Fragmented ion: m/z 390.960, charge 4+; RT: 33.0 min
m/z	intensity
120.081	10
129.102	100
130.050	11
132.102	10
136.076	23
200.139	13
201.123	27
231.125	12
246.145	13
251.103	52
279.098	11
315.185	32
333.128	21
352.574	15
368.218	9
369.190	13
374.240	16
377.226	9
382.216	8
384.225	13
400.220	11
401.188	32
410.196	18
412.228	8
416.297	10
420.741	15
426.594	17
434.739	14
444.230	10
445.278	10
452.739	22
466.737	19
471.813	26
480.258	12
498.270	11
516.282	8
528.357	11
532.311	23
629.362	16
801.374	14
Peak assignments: 132.102 [y1], 246.145 [y2], 374.240 [y3], 445.278 [y4], 532.311 [y5], 629.362 [y6], 315.185 [y6^2], 279.098 [b2], 410.196 [b6^2], 466.737 [b7^2], 801.374 [b6-H2O], 401.188 [b6-H2O^2], 251.103 [a2], 384.225 [int PSAK], 498.270 [int PSAKN], 136.076 [Imm-Y]
Best candidate: DYM(+15.99)KKHIPSAKNL
Match confidence: 99%
Calculated monoisotopic mass: 1559.8130 Da
Intensity explained: 43%
Cleavages seen: 8 of 12
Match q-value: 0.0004

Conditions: The proteins underwent Asp-N digestion. The fragmentation method was HCD, and the measurements were made on Orbitrap Exploris 480.